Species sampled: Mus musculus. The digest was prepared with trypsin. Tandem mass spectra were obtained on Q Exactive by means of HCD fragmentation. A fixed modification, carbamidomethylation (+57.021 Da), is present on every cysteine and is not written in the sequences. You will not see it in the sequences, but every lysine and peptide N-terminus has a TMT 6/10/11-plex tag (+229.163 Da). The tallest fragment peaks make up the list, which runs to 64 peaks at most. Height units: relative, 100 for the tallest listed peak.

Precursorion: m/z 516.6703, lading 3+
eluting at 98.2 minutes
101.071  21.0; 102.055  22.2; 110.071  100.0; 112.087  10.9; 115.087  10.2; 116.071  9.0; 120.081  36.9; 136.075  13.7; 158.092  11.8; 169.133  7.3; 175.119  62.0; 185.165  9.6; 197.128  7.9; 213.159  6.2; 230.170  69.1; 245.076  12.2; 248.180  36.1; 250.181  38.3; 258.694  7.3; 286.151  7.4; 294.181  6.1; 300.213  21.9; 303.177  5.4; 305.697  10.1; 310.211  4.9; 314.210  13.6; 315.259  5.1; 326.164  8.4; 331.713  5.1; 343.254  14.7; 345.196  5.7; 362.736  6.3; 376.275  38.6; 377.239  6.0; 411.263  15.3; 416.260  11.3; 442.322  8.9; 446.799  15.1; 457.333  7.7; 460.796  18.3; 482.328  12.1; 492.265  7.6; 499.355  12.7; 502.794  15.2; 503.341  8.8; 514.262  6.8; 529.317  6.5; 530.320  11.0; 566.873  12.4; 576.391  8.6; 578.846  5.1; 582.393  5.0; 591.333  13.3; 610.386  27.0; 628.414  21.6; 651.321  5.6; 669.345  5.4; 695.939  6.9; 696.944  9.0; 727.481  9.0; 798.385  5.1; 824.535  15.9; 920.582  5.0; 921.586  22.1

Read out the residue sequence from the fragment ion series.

The uncharged mass of the precursor at m/z 516.6703 (3+) is 1546.989 Da.

y ions in order from the C-terminus, measured from water plus a proton (19.018):
y1 175.119: +156.101 = R
y2 303.177: +128.058 = Q
y3 416.260: +113.083 = L/I
y5 628.414: +212.154 = a gap that fits L/I + V (order open)
y6 727.481: +99.067 = V
y7 824.535: +97.054 = P
y8 921.586: +97.051 = P
Remaining mass between the last y ion and MH+: 626.41 = a gap, not read here

From a start of one proton (1.007), the b ions read from the N-terminal end:
b1 343.254: +342.247 = L/I with the terminal +229.16
b2 499.355: +156.101 = R
b? 920.582: +421.227 = a gap, not read here

b 499.355 plus y 921.586 differs from the neutral mass plus two protons by 128.06 = Q

Sequence with mass gaps: LRQPPV<gap 212.154>LQR. Any L could be I.

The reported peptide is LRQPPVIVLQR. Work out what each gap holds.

IV weighs 212.152, for the gap of 212.154.
Calculated mass 1546.987 Da; observed 1546.989 Da.

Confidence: 99%
Identified fragments:
- immonium Q, 101.071
- immonium R-17, 112.087
- y1-17, 158.092
- y1, 175.119
- cleaved tag, 230.170
- b2^2, 250.181
- y2-17, 286.151
- internal-PPV, 294.181
- y2, 303.177
- b3-17^2, 305.697
- internal-PVI, 310.211
- b3^2, 314.210
- a1, 315.259
- b1, 343.254
- b4^2, 362.736
- b5^2, 411.263
- y3, 416.260
- b6^2, 460.796
- b2-17, 482.328
- b2, 499.355
- b8^2, 566.873
- b3-17, 610.386
- y5, 628.414
- y6, 727.481
- y7, 824.535
- b6, 920.582
- y8, 921.586